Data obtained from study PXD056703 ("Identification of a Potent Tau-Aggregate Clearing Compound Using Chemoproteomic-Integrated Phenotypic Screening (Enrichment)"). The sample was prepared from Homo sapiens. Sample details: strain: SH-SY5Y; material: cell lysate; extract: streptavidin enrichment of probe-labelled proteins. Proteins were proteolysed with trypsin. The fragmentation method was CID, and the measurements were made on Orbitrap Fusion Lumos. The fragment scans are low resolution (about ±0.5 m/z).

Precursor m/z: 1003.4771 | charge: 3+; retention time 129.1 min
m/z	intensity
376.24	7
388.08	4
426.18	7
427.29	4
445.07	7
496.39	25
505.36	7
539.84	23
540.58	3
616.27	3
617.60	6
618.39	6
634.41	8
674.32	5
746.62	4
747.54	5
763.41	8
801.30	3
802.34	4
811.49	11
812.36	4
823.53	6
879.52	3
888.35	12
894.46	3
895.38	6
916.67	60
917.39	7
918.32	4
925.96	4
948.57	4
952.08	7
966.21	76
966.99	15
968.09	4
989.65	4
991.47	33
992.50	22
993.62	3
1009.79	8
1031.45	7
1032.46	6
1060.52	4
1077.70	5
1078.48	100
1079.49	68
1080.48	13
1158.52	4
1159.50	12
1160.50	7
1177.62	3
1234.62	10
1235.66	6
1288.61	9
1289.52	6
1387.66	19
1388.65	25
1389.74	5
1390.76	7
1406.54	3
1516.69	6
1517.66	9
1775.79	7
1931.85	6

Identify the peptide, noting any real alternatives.
TQPVTFDEIQEVEEEGVSPMEEEK[TMT6plex]
Confidence in the match: 99%
Other contenders: -

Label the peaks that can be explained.
376.24,y_1
426.18,b_4
496.39,y_6++
505.36,y_2
539.84,y_7++
616.27,y_3-H2O
634.41,y_3
674.32,b_6
763.41,y_4
802.34,y_12-H2O++
811.49,y_12++
823.53,b_14++
888.35,b_15++
894.46,y_5
916.67,b_16++
966.21,b_17++
989.65,y_15++
991.47,y_6
992.50,y_6 13C
1009.79,b_18++
1031.45,b_9
1032.46,b_9 13C
1060.52,y_7-H2O
1078.48,y_7
1079.49,y_7 13C
1177.62,y_8
1234.62,y_9
1235.66,y_9 13C
1288.61,b_11
1289.52,b_11 13C
1387.66,b_12
1516.69,b_13

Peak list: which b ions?
b4, b6, b9, b11, b12, b13, b14, b15, b16, b17 and b18.